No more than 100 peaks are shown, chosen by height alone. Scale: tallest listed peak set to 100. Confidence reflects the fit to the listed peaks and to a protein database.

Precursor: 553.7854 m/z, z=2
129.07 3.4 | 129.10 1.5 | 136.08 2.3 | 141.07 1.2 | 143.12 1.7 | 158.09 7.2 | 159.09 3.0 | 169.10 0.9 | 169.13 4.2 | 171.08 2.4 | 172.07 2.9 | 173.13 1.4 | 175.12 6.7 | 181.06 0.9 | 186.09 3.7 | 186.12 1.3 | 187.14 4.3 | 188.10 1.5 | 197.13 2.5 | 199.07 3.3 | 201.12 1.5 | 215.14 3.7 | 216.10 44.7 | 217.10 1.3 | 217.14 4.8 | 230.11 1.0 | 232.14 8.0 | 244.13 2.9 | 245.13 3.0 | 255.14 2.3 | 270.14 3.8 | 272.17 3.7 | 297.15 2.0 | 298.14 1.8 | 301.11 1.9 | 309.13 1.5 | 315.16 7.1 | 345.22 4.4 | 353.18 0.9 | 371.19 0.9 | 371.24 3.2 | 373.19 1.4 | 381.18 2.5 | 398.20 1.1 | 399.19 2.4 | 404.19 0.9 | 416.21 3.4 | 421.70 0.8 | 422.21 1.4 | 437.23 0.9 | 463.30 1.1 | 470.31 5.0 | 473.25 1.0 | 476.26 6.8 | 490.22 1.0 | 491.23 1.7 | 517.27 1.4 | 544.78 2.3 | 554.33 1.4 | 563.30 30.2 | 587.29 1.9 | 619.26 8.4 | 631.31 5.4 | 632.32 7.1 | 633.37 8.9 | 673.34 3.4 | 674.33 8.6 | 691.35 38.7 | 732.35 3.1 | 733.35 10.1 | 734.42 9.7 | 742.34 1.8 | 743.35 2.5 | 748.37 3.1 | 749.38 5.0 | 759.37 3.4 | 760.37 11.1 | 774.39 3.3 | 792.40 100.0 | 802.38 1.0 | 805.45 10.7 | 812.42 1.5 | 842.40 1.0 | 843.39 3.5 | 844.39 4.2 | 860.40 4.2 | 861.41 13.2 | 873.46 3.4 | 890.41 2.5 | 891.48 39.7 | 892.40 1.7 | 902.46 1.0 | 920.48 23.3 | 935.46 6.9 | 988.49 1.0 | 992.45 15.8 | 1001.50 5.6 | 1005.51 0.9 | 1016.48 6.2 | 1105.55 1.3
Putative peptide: TNVTQSMIGR (99%)
Molecular formula: C44H79N15O16S; Theoretical neutral mass: 1105.5550 Da; Precursor mass error: +1.1 ppm; Matched intensity: 57%; Bonds covered: 9 of 9; Precursor neutral mass: 1105.556 Da
Fragment assignments: y(7) 792.40, b(2) 216.10, y(8) 891.48, y(6) 691.35, y(5) 563.30, y(6)-NH3 674.33, y(2) 232.14, y(1)-NH3 158.09, b(3) 315.16, y(4) 476.26, y(1) 175.12, int(MI-CO) 217.14, y(3) 345.22, y(6)-H2O 673.34, y(8)-H2O 873.46, b(4) 416.21, y(7)-H2O 774.39, b(2)-NH3 199.07, int(MI) 245.13, b(4)-NH3 399.19, precursor-H2O^2 544.78, b(3)-H2O 297.15, b(3)-NH3 298.14, a(2) 188.10, int(VT) 201.12, int(VT-CO) 173.13, b(2) 13C 217.10, b(4)-H2O 398.20, int(TQ) 230.11, y(9)-NH3 988.49, y(8)-H2O^2 437.23, y(9) 1005.51

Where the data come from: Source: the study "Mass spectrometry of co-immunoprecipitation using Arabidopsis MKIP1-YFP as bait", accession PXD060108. Species sampled: Arabidopsis thaliana. For digestion, trypsin was used. Acquisition was done on Q Exactive. Peaks come from MaxQuant's processed lists, in which most multiply charged fragments are given as 1+.